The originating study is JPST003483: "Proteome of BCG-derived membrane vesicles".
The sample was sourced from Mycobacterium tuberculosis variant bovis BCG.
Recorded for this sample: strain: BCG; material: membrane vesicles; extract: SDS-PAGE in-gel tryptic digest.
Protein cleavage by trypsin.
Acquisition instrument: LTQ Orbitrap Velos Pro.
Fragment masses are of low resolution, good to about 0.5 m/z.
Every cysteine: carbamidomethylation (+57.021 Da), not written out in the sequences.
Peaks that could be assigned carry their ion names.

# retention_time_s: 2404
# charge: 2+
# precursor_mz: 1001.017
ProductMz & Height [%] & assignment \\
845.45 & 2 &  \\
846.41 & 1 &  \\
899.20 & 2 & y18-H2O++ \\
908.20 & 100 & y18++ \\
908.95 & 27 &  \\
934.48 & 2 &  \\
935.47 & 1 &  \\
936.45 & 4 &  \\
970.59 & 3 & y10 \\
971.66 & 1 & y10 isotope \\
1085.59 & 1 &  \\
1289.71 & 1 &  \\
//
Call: SVPPETTGFDPLTVLTGGGR
How sure: 0.60
Alternative assignments: something else - 0.40